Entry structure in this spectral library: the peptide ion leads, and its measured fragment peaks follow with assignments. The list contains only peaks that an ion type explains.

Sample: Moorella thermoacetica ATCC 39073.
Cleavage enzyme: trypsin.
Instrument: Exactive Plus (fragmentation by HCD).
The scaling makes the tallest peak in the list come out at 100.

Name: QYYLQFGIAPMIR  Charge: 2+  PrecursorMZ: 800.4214
904.502 (rel. 100.00) y(8); 757.434 (rel. 92.82) y(7); 136.075 (rel. 74.61) immonium Y; 1032.560 (rel. 74.22) y(9); 516.293 (rel. 50.24) y(4);
587.330 (rel. 48.95) y(5); 1145.643 (rel. 48.34) y(10); 455.190 (rel. 48.00) b(3); 1308.705 (rel. 46.75) y(11); 264.133 (rel. 46.41) a(2);
292.127 (rel. 38.82) b(2); 438.163 (rel. 33.50) b(3)-NH3; 274.117 (rel. 27.73) b(2)-H2O; 791.411 (rel. 27.47) prec-H2O^2; 437.179 (rel. 24.08) b(3)-H2O;
175.118 (rel. 23.19) y(1); 1015.535 (rel. 17.97) y(9)-NH3; 499.266 (rel. 16.65) y(4)-NH3; 700.413 (rel. 14.31) y(6); 551.248 (rel. 13.40) b(4)-NH3;
242.148 (rel. 12.89) int LQ; 678.320 (rel. 9.45) b(5)-H2O; 550.265 (rel. 8.59) b(4)-H2O; 120.080 (rel. 8.49) immonium F; 405.211 (rel. 8.29) int YLQ;
249.158 (rel. 7.13) int YL-CO; 277.154 (rel. 6.88) int YL; 327.132 (rel. 6.29) int YY; 275.099 (rel. 5.98) b(2)-NH3; 568.274 (rel. 5.73) b(4);
570.305 (rel. 4.86) y(5)-NH3; 826.371 (rel. 4.77) b(6)-NH3; 679.304 (rel. 4.49) b(5)-NH3; 299.138 (rel. 4.22) int YY-CO; 271.175 (rel. 4.08) y(2)-NH3;
276.133 (rel. 3.84) int QF; 333.154 (rel. 3.57) int QFG; 288.201 (rel. 3.40) y(2); 995.498 (rel. 3.35) b(8)-H2O; 229.098 (rel. 3.29) int PM;
1066.526 (rel. 2.84) b(9)-H2O; 1471.767 (rel. 2.70) y(12); 696.327 (rel. 2.59) b(5); 1291.683 (rel. 2.55) y(11)-NH3
Chance of being right: 0.99